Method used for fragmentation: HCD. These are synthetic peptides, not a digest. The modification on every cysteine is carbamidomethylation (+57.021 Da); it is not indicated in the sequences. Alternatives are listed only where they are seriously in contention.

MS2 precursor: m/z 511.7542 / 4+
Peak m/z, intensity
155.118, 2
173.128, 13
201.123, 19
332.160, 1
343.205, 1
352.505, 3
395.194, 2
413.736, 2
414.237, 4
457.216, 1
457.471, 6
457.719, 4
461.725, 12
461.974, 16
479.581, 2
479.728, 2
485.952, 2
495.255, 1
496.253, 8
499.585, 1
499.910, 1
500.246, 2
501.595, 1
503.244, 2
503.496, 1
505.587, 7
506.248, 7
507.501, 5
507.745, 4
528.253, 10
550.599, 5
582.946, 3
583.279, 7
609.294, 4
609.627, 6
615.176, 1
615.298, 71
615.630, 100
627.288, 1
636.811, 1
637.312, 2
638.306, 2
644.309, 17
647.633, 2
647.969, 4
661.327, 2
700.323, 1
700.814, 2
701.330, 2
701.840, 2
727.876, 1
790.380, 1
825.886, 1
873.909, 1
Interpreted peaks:
| m/z | ion |
|---|---|
| 637.31 | y5 |
| 479.73 | y8(2+) |
| 528.25 | y9(2+) |
| 352.51 | y9(3+) |
| 395.19 | y10(3+) |
| 700.32 | y12(2+) |
| 550.60 | y14(3+) |
| 873.91 | y15(2+) |
| 582.95 | y15(3+) |
| 615.30 | y16(3+) |
| 461.73 | y16(4+) |
| 644.31 | y17(3+) |
| 201.12 | b2 |
| 495.26 | b9(2+) |
| 583.28 | y10-H2O(2+) |
| 173.13 | a2 |
| 507.50 | parent-NH3(4+) |
| 661.33 | internal PPHLTD |
| 461.97 | y16(4+)+i |
| 615.63 | y16(3+)+i |
Best candidate: LSPPHLTDQPSAYSHTHR
P(correct): 99%
Modified residues: none; Calculated mass: 2042.9922 Da; Mass error: -2.2 ppm; Intensity explained: 76%; Bond coverage: 9 of 17; Observed mass: 2042.988 Da; Residues the ladder does not order: H5-L6, T7-D8, S11-Y13, S14-R18